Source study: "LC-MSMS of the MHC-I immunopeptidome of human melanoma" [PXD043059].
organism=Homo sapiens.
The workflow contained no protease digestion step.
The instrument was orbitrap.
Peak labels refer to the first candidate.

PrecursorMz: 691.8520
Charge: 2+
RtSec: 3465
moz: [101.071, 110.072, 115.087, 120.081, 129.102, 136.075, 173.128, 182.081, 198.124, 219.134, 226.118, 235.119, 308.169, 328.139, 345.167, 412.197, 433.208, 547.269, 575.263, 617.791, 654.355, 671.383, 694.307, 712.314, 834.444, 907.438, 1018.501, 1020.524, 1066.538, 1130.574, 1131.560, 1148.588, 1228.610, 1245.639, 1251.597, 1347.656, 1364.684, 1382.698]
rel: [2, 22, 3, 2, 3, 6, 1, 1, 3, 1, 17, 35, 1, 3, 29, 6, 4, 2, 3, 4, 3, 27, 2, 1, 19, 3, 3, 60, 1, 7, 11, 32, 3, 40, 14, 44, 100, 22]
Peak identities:
m/z 219.13: y2
m/z 671.38: y6
m/z 834.44: y7
m/z 1020.52: y8
m/z 1148.59: y9
m/z 1245.64: y10
m/z 235.12: b2
m/z 712.31: b5
m/z 1251.60: b10
m/z 654.36: y6-NH3
m/z 1130.57: y9-H2O
m/z 1131.56: y9-NH3
m/z 1228.61: y10-NH3
m/z 345.17: b3-H2O
m/z 694.31: b5-H2O
m/z 1018.50: b8-H2O
m/z 617.79: b10-NH3^2
m/z 1382.70: prec
m/z 198.12: internal PQ-CO
m/z 226.12: internal PQ
m/z 412.20: internal PQW
m/z 575.26: internal PQWY
m/z 101.07: imm. Q
m/z 110.07: imm. H
m/z 136.08: imm. Y
Possible sequences:
- HPQWYPARQSL, very strong, 99%
Elemental formula: C64H91N19O16
Precursor mass error: +0.2 ppm
Residues whose order the peaks leave open: P6-Q9